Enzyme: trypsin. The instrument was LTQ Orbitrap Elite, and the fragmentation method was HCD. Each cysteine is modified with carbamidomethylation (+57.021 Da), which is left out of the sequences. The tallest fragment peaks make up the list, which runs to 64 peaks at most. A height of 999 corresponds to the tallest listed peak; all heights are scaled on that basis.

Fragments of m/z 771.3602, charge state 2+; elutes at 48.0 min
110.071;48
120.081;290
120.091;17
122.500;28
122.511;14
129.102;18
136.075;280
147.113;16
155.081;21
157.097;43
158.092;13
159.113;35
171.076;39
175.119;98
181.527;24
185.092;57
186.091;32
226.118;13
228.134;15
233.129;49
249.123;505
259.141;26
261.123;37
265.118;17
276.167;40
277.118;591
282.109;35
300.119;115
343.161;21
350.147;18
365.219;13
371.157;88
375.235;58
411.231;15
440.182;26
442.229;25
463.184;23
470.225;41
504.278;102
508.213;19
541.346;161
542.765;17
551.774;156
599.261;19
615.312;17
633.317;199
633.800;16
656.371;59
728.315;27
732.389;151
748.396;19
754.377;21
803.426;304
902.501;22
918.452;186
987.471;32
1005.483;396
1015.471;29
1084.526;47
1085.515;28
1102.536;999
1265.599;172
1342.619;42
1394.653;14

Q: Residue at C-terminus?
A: R, arginine.

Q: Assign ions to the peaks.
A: Imm-F at 120.081, Imm-Y at 136.075, int. PS-CO at 157.097, y1-NH3 at 158.092, y1 at 175.119, int. PS at 185.092, int. YP-CO at 233.129, a2 at 249.123, y2-NH3 at 259.141, int. YP at 261.123, y2 at 276.167, b2 at 277.118, int. PSD-H2O at 282.109, int. PSD at 300.119, int. PSDA at 371.157, y3 at 375.235, b3 at 440.182, int. YPSD at 463.184, int. PSDAV at 470.225, y4 at 504.278, y10-H2O 2+ at 542.765, y10 2+ at 551.774, y5-H2O at 615.312, y5 at 633.317, y6 at 732.389, y7 at 803.426, y8 at 918.452, y9-H2O at 987.471, y9 at 1005.483, y10-H2O at 1084.526, y10-NH3 at 1085.515, y10 at 1102.536, y11 at 1265.599, y12 at 1394.653

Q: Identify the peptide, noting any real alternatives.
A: FEYPSDAVEEVTR
Probability: 99%

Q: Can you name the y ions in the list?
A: y1, y2, y3, y4, y5, y6, y7, y8, y9, y10, y11 and y12.

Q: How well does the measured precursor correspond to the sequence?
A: Referenced to the computed m/z of 771.3596, the error is +0.8 ppm.

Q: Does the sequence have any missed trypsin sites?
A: No.

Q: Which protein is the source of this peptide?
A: Inter alpha-trypsin inhibitor, heavy chain 4 (Itih4, A6X935), residues 467 to 479.